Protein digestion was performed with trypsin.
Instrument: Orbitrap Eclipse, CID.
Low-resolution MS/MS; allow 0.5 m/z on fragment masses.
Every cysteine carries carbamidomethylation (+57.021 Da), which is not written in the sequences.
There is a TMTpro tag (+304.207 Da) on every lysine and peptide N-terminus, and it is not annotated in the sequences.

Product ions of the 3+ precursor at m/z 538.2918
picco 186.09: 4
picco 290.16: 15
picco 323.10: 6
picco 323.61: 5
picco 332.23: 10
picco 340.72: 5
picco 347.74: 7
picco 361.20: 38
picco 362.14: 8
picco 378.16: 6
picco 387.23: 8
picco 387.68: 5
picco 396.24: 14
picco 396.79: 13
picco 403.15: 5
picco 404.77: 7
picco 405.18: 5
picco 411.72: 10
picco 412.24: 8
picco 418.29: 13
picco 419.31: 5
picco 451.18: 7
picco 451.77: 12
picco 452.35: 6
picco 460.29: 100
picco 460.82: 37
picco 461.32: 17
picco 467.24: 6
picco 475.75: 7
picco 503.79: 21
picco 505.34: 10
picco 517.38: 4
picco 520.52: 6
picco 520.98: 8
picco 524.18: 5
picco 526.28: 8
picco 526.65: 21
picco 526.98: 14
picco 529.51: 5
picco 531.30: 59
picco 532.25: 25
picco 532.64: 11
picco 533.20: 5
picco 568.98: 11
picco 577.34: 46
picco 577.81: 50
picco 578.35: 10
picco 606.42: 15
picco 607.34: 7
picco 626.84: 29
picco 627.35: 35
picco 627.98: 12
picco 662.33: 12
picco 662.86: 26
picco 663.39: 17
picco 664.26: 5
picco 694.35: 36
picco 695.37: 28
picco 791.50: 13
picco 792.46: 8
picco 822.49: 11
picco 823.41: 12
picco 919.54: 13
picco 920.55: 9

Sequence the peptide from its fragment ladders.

Precursor m/z 538.2918 at 3+ works out to 1611.854 Da neutral mass.

In the y series, reading runs from the C-terminus and begins at water plus a proton (19.018):
y2 290.16: +271.14 = a gap consistent with D + R
y3 361.20: +71.04 = A
y4 460.29: +99.09 = V
y5 531.30: +71.01 = A
y6 694.35: +163.05 = Y
y7 822.49: +128.14 = Q
From the last y ion to the intact peptide (MH+): 790.37 = an open gap

The b ions, taken from the N-terminus, build up from a proton (1.007):
b1 418.29: +417.28 = L/I with the terminal +304.21
b2 505.34: +87.05 = S
b3 606.42: +101.08 = T
b4 663.39: +56.97 = G
b5 791.50: +128.11 = Q
b6 919.54: +128.04 = Q

The steps fix LSTGQQYAVA{271.14}, where a mass stands for residues that they leave open. Leu and Ile weigh the same, so both are written L.

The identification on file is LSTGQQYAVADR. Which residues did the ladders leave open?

271.14: DR, 271.128 by calculation
Total: 1611.854 Da calculated, 1611.854 Da from the precursor.

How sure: confident, 99%
Fragment annotation: 290.16 y2 +DR, 361.20 y3 +A, 460.29 y4 +V, 531.30 y5 +A, 694.35 y6 +Y, 347.74 y6(2+), 822.49 y7 +Q, 411.72 y7(2+), 475.75 y8(2+) +Q, 418.29 b1 +L, 505.34 b2 +S, 606.42 b3 +T, 663.39 b4 +G, 791.50 b5 +Q, 919.54 b6 +Q, 577.81 b8(2+) +YA, 626.84 b9(2+) +V, 662.86 b10(2+) +A, 362.14 y3+i, 419.31 b1+i, 532.25 y5+i, 607.34 b3+i, 664.26 b4+i, 792.46 b5+i, 920.55 b6+i